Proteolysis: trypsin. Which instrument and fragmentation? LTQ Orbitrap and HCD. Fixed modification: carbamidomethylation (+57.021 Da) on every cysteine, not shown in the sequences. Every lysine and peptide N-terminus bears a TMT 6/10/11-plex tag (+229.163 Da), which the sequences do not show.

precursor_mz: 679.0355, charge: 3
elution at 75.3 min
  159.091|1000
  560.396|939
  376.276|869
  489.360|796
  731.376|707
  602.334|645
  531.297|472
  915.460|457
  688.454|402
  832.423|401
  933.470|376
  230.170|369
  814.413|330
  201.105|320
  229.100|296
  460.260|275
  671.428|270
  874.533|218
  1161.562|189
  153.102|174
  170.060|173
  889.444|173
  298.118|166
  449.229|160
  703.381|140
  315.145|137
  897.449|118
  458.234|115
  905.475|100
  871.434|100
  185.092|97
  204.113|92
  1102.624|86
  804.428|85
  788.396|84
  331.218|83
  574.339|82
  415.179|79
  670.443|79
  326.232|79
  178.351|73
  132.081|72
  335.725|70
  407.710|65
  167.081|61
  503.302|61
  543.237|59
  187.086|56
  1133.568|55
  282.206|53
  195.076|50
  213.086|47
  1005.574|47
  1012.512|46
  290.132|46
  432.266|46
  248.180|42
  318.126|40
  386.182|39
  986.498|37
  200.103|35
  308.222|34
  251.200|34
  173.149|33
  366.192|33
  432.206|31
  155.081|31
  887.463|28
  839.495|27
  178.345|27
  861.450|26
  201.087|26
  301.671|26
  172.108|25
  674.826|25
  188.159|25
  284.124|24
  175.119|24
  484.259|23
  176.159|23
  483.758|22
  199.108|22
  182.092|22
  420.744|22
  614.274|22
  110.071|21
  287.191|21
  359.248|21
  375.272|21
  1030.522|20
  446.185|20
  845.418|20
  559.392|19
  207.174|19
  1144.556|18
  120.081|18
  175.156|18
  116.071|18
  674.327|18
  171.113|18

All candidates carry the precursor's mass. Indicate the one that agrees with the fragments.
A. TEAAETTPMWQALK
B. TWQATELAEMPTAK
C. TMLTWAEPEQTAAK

TEAAETTPMWQALK, option A.

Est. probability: 0.99
What each peak is: W immonium at 159.091 | internal-TP-CO at 171.113 | internal-QA-CO at 172.108 | internal-TP at 199.108 | internal-QA at 200.103 | internal-EA at 201.087 | internal-PM-CO at 201.105 | internal-PM at 229.100 | intact tag at 230.170 | internal-MW-CO at 290.132 | internal-WQ at 315.145 | internal-MW at 318.126 | b1 at 331.218 | y1-NH3 at 359.248 | y1 at 376.276 | internal-WQA at 386.182 | internal-PMW at 415.179 | a2 at 432.266 | internal-MWQ at 446.185 | b2 at 460.260 | y2 at 489.360 | a3 at 503.302 | b3 at 531.297 | internal-PMWQ at 543.237 | y3 at 560.396 | a4 at 574.339 | b4 at 602.334 | internal-PMWQA at 614.274 | y4-H2O at 670.443 | y4-NH3 at 671.428 | y4 at 688.454 | a5 at 703.381 | b5 at 731.376 | a6 at 804.428 | b6-H2O at 814.413 | b6 at 832.423 | y5 at 874.533 | a7 at 905.475 | b7-H2O at 915.460 | b7 at 933.470 | y6 at 1005.574 | b8-H2O at 1012.512 | b8 at 1030.522 | y7 at 1102.624 | a9 at 1133.568 | b9 at 1161.562